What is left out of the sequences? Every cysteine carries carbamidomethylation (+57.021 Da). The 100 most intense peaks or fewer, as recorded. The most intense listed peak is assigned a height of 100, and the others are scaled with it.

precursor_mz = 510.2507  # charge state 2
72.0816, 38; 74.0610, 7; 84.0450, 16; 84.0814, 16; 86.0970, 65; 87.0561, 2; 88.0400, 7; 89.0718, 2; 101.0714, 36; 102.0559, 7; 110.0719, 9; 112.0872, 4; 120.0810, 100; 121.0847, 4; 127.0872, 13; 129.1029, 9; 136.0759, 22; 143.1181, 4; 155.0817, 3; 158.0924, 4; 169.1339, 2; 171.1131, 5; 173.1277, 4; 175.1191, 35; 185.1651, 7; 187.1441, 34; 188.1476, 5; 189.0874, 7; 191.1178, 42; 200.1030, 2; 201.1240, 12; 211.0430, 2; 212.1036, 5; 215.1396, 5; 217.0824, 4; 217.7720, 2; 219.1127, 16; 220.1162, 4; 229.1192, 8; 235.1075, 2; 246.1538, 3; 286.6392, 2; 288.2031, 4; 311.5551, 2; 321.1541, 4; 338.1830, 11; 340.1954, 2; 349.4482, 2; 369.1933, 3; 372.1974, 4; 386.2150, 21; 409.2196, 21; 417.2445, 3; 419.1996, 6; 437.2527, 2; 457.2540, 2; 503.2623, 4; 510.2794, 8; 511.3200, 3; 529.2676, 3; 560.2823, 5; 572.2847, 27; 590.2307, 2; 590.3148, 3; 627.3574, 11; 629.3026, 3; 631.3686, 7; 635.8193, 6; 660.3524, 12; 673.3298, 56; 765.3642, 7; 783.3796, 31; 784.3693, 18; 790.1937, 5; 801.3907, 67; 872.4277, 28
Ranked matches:
1. FAQTYAYR, 0.99
Elemental formula: C48H66N12O13; Monoisotopic mass: 1018.4872 Da; Mass error: -0.4 ppm; Bonds covered: 7 of 7; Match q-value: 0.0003; Measured neutral mass: 1018.487 Da; Order not fixed by the main ion series: none
Fragment annotation: 175.1191 (y1 +R); 338.1830 (y2 +Y); 409.2196 (y3 +A); 572.2847 (y4 +Y); 673.3298 (y5 +T); 801.3907 (y6 +Q); 872.4277 (y7 +A); 219.1127 (b2 +FA); 158.0924 (y1-NH3); 321.1541 (y2-NH3); 783.3796 (y6-H2O); 784.3693 (y6-NH3); 191.1178 (a2); 200.1030 (AQ internal); 235.1075 (YA internal); 74.0610 (immonium T); 84.0450 (immonium Q-NH3); 101.0714 (immonium Q); 112.0872 (immonium R-NH3); 120.0810 (immonium F); 136.0759 (immonium Y); 121.0847 (immonium F 13C); 220.1162 (b2 13C)

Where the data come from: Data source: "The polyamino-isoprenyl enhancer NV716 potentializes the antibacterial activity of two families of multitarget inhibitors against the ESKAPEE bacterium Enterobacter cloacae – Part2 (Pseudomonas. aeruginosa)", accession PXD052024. This sample is of Pseudomonas aeruginosa BWHPSA046 origin. The digestion used trypsin. The measurements were made on Q Exactive Plus. Charge deconvolution was applied to those fragments whose charge was readable.